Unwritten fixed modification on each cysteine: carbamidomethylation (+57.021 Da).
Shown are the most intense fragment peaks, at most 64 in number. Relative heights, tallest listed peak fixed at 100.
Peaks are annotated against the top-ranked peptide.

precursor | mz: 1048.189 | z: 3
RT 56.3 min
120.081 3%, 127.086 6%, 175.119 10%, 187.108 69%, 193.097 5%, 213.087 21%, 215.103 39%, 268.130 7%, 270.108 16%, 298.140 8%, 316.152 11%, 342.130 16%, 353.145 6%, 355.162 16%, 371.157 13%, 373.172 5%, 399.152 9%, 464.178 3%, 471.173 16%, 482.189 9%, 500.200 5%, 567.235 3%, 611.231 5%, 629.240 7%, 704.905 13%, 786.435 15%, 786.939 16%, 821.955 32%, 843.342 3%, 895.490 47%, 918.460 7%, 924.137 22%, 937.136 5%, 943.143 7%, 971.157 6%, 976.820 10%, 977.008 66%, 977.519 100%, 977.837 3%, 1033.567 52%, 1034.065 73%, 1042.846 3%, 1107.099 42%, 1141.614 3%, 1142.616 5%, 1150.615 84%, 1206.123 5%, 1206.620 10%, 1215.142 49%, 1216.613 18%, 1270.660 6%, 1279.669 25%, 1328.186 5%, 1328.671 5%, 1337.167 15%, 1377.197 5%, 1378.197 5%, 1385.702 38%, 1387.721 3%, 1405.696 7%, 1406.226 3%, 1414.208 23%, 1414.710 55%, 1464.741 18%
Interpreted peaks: {"120.081": "F immonium", "175.119": "y1", "187.108": "a2", "213.087": "internal PD", "215.103": "b2", "270.108": "internal GPD", "298.140": "b3-H2O", "316.152": "b3", "342.130": "internal PDE", "355.162": "b4-H2O", "371.157": "internal TGPD", "373.172": "b4", "399.152": "internal GPDE", "471.173": "internal PDEE", "567.235": "b6-H2O", "704.905": "y12^2+", "786.435": "y13^2+", "786.939": "y13^2+ 13C", "821.955": "y14^2+", "843.342": "b8", "895.490": "y15^2+", "943.143": "y24^3+", "976.820": "y25^3+", "1033.567": "y17^2+", "1034.065": "y17^2+ 13C", "1107.099": "y18^2+", "1141.614": "y19-H2O^2+", "1150.615": "y19^2+", "1206.123": "y20-H2O^2+", "1206.620": "y20-NH3^2+", "1215.142": "y20^2+", "1270.660": "y21-H2O^2+", "1279.669": "y21^2+", "1328.671": "y22-NH3^2+", "1337.167": "y22^2+", "1377.197": "y23-NH3^2+", "1385.702": "y23^2+", "1405.696": "y24-NH3^2+", "1414.208": "y24^2+", "1414.710": "y24^2+ 13C", "1464.741": "y25^2+"}
Interpretation: DVTGPDEESFLYFAYGSNLLTERIHLR [0.99]
Mods: none | Intensity explained: 75%

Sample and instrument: This sample is of Homo sapiens origin. Enzyme: trypsin. Dissociation method: HCD.